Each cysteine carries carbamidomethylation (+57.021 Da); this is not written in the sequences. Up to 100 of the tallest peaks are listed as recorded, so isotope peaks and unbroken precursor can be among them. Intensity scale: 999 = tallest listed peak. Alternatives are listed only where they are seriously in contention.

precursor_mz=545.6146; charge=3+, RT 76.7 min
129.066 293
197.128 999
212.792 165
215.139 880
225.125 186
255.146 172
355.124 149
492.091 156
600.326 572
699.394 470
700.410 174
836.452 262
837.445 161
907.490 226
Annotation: y5 at 600.326, y6 at 699.394, y7 at 836.452, y8 at 907.490, y2-NH3 at 255.146, b2-H2O at 225.125, a2 at 215.139
Leading candidate: EIEQDLAHVAWAPR
ID confidence: probable, 90%
Could also be: -
Mods: none
Calculated monoisotopic mass: 1633.8213 Da
Error: +0.4 ppm
Matched intensity: 57%
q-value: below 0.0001
Neutral mass: 1633.822 Da
Order taken from the database: E1-L6, A10-R14

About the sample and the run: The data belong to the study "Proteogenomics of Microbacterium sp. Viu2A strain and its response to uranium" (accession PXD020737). Sample species: Microbacterium sp. Recorded for this sample: strain: Viu2A. Enzyme used for proteolysis: trypsin. The spectra were recorded on Q Exactive HF.